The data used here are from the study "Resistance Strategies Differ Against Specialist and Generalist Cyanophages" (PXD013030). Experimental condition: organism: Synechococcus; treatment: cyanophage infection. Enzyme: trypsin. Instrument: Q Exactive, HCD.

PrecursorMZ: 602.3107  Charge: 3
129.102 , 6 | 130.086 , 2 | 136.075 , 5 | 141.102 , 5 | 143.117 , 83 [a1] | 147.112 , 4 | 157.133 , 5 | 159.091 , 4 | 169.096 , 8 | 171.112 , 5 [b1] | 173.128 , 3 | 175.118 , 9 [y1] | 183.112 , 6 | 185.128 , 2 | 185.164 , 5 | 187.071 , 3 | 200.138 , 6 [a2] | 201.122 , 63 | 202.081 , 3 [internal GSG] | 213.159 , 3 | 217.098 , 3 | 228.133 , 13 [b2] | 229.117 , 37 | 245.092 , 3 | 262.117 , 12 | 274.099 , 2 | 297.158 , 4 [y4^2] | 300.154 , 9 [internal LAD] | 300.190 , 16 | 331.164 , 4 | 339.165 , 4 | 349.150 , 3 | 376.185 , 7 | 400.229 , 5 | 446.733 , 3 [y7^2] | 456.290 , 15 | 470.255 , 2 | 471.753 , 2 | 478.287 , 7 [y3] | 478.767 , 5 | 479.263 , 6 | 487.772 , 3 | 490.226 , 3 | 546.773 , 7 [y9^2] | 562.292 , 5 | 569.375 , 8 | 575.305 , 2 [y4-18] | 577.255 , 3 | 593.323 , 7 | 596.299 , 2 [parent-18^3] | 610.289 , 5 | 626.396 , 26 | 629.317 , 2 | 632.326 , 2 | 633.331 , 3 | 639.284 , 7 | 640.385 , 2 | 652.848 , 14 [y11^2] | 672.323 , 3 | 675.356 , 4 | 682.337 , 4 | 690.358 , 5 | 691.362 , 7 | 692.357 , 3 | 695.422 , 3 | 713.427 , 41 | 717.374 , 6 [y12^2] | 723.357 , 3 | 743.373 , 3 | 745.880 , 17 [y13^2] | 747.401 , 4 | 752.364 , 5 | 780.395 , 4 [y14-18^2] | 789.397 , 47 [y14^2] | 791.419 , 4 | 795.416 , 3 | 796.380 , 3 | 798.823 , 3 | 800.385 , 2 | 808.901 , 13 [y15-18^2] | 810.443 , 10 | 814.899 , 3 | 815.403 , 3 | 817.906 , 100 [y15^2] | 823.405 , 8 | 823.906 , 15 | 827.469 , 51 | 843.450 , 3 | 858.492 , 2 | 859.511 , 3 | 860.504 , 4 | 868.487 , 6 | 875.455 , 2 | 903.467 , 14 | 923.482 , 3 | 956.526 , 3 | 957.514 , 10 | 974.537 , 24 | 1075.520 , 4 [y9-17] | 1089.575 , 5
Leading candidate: (+57.02)-IGSGEVIAELADDRFR
Conf.: favoured, 65%
Runners-up: something else (outside chance, 35%)